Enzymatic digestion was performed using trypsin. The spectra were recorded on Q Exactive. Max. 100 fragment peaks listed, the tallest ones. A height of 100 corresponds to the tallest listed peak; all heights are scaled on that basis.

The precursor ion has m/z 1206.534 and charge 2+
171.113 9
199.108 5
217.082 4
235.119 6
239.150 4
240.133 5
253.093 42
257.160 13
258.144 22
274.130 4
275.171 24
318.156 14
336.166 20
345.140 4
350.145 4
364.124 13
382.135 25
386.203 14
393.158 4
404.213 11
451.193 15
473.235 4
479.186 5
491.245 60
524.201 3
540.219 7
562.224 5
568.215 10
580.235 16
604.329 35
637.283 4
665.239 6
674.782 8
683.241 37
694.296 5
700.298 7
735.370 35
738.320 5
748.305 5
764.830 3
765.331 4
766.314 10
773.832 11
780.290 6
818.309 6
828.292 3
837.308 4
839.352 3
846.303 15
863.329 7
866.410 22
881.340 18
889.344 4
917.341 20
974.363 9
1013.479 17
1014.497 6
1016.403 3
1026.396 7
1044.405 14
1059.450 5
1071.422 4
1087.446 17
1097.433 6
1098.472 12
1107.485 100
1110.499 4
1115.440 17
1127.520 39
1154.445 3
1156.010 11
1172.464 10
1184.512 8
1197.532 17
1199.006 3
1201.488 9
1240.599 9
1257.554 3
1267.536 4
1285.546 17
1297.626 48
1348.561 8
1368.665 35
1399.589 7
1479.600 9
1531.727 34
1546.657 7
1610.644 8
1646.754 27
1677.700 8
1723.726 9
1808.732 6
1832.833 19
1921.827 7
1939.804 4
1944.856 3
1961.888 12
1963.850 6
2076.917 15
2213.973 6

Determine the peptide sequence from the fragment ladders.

Precursor (2+) at m/z 1206.534: neutral mass 2411.053 Da.

Stepping through the y ions from the C-terminus, beginning from water plus a proton (19.018):
y2 275.171: +256.153 = a gap consistent with K + Q
y3 404.213: +129.042 = E
y4 491.245: +87.032 = S
y5 604.329: +113.084 = L/I
y6 735.370: +131.041 = M
y7 866.410: +131.040 = M
y8 1013.479: +147.069 = F
y9 1127.520: +114.041 = N
y10 1240.599: +113.079 = L/I
y11 1297.626: +57.027 = G
y12 1368.665: +71.039 = A
y13 1531.727: +163.062 = Y
y14 1646.754: +115.027 = D
y15 1832.833: +186.079 = W
y16 1961.888: +129.055 = E
y17 2076.917: +115.029 = D
y18 2213.973: +137.056 = H
Beyond the last y ion, up to the whole peptide (MH+): 198.09 = a gap consistent with P + T

b ladder, starting at 1.007 for a proton, read from the N-terminus:
b2 199.108: +198.101 = a gap consistent with P + T
b3 336.166: +137.058 = H
b4 451.193: +115.027 = D
b5 580.235: +129.042 = E
b6 766.314: +186.079 = W
b7 881.340: +115.026 = D
b8 1044.405: +163.065 = Y
b9 1115.440: +71.035 = A
b10 1172.464: +57.024 = G
b11 1285.546: +113.082 = L/I
b12 1399.589: +114.043 = N
b13 1546.657: +147.068 = F
b14 1677.700: +131.043 = M
b15 1808.732: +131.032 = M
b16 1921.827: +113.095 = L/I

Result: <gap 198.101>HDEWDYAGLNFMMLSE<gap 256.153>, incomplete where a mass is shown. Any L could be I.

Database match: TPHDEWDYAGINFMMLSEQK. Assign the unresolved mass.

TP weighs 198.100, for the gap of 198.101.
QK weighs 256.154, for the gap of 256.153.
The peptide's calculated mass is 2411.056 Da.

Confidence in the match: almost certain, 99%
Fragment ions:
mz,ion
171.113,a2+
199.108,b2+
217.082,SE internal
235.119,PH internal
253.093,HD internal
257.160,y2-H2O+
258.144,y2-NH3+
275.171,y2+
318.156,b3-H2O+
336.166,b3+
345.140,SEQ internal
350.145,PHD internal
364.124,HDE-H2O internal
382.135,HDE internal
386.203,y3-H2O+
393.158,NFM internal
404.213,y3+
451.193,b4+
473.235,y4-H2O+
479.186,PHDE internal
491.245,y4+
524.201,NFMM internal
562.224,b5-H2O+
568.215,HDEW internal
580.235,b5+
604.329,y5+
700.298,b12++
735.370,y6+
738.320,a6+
748.305,b6-H2O+
764.830,b13-H2O++
765.331,b13-H2O++ isotope
766.314,b6+
773.832,b13++
780.290,PHDEWD internal
839.352,b14++
863.329,b7-H2O+
866.410,y7+
881.340,b7+
1013.479,y8+
1016.403,a8+
1026.396,b8-H2O+
1044.405,b8+
1087.446,a9+
1097.433,b9-H2O+
1098.472,y18-H2O++
1107.485,y18++
1110.499,y9-NH3+
1115.440,b9+
1127.520,y9+
1154.445,b10-H2O+
1156.010,y19++
1172.464,b10+
1197.532,p-H2O++
1240.599,y10+
1257.554,a11+
1267.536,b11-H2O+
1285.546,b11+
1297.626,y11+
1368.665,y12+
1399.589,b12+
1531.727,y13+
1546.657,b13+
1646.754,y14+
1677.700,b14+
1808.732,b15+
1832.833,y15+
1921.827,b16+
1944.856,y16-NH3+
1961.888,y16+
2076.917,y17+
2213.973,y18+